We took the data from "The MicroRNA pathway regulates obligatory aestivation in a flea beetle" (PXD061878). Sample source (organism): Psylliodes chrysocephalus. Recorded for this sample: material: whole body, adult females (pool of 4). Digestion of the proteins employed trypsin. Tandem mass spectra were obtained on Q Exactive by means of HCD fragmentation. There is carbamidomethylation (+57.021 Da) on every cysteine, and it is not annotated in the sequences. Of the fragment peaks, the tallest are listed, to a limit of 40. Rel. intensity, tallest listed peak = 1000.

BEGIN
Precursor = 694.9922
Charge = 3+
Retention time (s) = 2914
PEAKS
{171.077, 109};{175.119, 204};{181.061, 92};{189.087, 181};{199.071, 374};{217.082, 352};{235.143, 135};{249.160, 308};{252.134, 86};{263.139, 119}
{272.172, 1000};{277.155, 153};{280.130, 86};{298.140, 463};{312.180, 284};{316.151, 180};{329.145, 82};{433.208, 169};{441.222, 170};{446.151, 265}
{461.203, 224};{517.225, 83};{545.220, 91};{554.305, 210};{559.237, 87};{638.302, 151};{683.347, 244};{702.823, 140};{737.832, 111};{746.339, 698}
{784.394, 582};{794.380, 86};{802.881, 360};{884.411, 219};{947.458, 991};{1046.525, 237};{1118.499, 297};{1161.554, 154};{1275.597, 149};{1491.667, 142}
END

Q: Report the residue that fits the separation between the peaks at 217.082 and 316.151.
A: For a gap of 99.069, the match is valine (V), with residue mass 99.068.

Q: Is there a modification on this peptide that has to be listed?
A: No, nothing to report.

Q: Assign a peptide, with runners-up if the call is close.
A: ESVYLSENDVYTELEHR
Est. probability: 99%

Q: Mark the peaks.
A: y1 at 175.119, y2 at 312.180, y3 at 441.222, y4 at 554.305, y5 at 683.347, y6 at 784.394, y7 at 947.458, y8 at 1046.525, y9 at 1161.554, y10 at 1275.597, y10(2+) at 638.302, y11(2+) at 702.823, y12 at 1491.667, y12(2+) at 746.339, y13(2+) at 802.881, y14(2+) at 884.411, b2 at 217.082, b3 at 316.151, y12-NH3(2+) at 737.832, b2-H2O at 199.071, b3-H2O at 298.140, b4-H2O at 461.203, b10-H2O at 1118.499, a2 at 189.087, internal VY-CO at 235.143, internal YL-CO at 249.160, internal VY at 263.139, internal YL at 277.155, internal NDV at 329.145, internal SEND at 446.151

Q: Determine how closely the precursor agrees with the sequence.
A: Against the calculated m/z of 694.9920, the error is +0.3 ppm.

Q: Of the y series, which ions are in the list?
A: y1, y2, y3, y4, y5, y6, y7, y8, y9, y10, y11, y12, y13 and y14.